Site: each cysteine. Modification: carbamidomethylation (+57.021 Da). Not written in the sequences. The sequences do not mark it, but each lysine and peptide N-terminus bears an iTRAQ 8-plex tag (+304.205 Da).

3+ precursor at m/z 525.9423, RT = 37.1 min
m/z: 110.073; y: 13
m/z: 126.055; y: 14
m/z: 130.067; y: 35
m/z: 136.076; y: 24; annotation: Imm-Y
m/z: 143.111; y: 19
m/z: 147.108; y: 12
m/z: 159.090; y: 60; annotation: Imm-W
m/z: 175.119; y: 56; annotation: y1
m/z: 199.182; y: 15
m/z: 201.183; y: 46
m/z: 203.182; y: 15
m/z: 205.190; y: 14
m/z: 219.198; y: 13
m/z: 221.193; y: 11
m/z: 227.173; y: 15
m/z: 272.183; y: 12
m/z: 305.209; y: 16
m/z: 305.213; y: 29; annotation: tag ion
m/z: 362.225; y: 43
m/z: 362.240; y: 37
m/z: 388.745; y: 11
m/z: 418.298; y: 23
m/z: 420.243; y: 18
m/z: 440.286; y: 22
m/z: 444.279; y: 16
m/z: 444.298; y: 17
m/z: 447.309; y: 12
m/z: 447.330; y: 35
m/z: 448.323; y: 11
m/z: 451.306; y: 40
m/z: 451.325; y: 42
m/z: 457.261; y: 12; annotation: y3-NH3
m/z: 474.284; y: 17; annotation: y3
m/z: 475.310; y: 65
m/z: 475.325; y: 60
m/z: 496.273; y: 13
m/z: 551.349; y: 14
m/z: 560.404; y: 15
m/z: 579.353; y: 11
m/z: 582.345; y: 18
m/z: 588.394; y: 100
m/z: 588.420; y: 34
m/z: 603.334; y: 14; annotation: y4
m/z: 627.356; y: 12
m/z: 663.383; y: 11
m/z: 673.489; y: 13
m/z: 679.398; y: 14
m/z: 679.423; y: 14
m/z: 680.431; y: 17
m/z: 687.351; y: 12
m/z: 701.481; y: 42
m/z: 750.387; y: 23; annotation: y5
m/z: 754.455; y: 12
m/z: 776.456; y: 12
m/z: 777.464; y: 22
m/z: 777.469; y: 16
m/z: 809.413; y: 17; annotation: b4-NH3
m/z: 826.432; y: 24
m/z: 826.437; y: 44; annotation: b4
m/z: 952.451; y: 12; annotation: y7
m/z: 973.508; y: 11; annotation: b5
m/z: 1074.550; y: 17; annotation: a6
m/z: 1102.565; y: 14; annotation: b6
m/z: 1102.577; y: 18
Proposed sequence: RYSDFEWLR
Match probability: 98%
PTMs: only the fixed ones
Molecular formula: C66[13C]7H106N19[15N]O19
Calculated mass: 1574.8148 Da
Backbone bonds with an ion: 5 of 8
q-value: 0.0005
Precursor neutral mass: 1574.805 Da

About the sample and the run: Sample: Felis catus. Recorded for this sample: time: 7 days post-infection. The protease used was trypsin. Acquisition was done on TripleTOF 5600.